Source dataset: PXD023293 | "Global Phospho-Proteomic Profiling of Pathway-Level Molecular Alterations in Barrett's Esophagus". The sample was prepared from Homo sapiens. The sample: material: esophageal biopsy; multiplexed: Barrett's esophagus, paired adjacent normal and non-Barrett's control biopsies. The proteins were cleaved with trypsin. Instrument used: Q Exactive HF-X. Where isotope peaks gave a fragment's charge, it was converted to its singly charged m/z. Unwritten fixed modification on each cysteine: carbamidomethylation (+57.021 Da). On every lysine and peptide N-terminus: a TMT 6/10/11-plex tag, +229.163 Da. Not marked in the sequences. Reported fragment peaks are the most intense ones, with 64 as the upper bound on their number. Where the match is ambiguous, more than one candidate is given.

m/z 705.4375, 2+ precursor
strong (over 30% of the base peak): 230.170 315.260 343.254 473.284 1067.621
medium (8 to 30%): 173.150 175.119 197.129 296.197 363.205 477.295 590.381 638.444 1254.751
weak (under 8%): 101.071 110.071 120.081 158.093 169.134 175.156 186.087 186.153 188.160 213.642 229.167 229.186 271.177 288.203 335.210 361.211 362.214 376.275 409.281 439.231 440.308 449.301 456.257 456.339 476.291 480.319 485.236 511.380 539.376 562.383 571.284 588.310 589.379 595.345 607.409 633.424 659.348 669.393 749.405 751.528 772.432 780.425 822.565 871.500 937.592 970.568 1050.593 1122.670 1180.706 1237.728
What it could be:
* LPVVLAN[+0.9840]GQIR (prob. 0.99)
Molecular formula: C61[13C]4H113N16[15N]O17
Monoisotopic mass: 1408.8605 Da
Protein: IgGFc-binding protein (FCGBP, Q9Y6R7)
Order not shown by the fragments: G8-Q9
Fragment matches: 101.071 (immonium Q) | 158.093 (y1-NH3) | 169.134 (internal PV-CO) | 175.119 (y1) | 186.087 (internal GQ) | 197.129 (internal PV) | 230.170 (whole tag) | 271.177 (y2-NH3) | 288.203 (y2) | 296.197 (internal PVV) | 315.260 (a1) | 343.254 (b1) | 409.281 (internal PVVL) | 440.308 (b2) | 456.257 (y4-NH3) | 473.284 (y4) | 480.319 (internal PVVLA) | 511.380 (a3) | 539.376 (b3) | 571.284 (y5-NH3) | 588.310 (y5) | 595.345 (internal PVVLAN[+0.9840]) | 638.444 (b4) | 659.348 (y6) | 751.528 (b5) | 772.432 (y7) | 822.565 (b6) | 871.500 (y8) | 937.592 (b7) | 970.568 (y9) | 1050.593 (y10-NH3) | 1067.621 (y10) | 1122.670 (b9)